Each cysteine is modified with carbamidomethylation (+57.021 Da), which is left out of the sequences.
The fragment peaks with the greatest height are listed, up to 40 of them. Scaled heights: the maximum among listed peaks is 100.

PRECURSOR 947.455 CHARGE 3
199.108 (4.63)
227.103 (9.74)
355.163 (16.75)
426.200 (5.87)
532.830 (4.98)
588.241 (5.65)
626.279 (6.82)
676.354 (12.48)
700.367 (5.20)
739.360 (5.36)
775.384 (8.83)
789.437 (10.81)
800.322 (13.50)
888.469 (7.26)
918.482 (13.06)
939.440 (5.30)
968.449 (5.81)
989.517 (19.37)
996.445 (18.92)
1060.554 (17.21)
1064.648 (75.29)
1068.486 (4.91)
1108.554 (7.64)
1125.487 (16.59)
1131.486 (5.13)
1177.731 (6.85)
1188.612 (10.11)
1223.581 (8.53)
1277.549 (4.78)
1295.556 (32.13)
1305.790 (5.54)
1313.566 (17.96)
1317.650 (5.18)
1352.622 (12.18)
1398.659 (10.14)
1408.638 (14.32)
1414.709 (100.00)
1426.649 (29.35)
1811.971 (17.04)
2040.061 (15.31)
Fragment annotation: 1414.709 y_13+ | 1295.556 b_12-H2O+ | 1426.649 b_13+ | 989.517 y_9+ | 996.445 b_9+ | 1313.566 b_12+ | 1060.554 y_10+ | 355.163 int. PEQ | 1125.487 b_10+ | 1408.638 b_13-H2O+ | 800.322 b_7+ | 918.482 y_8+ | 676.354 y_6+ | 789.437 y_7+ | 1398.659 a_13+ | 1188.612 y_11+ | 227.103 int. PE | 626.279 int. PEQAAE | 426.200 int. PEQA | 968.449 a_9+ | 588.241 b_5+ | 1317.650 y_12+ | 199.108 int. PE-CO
Call: FSSEHPDPVETSIPEQAAEIAEELSK
Match probability: 99%
Modifications: none
Order not shown by the fragments: F1-H5, P6-D7, P8-V9, T11-S12, A21-K26

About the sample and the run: The sample is from Saccharomyces cerevisiae. Experimental condition: material: affinity pull-down eluate. Protein digestion was performed with trypsin. Measurements were performed with Orbitrap Fusion Lumos as the instrument. The software merged each recognised isotope cluster into one peak at charge 1.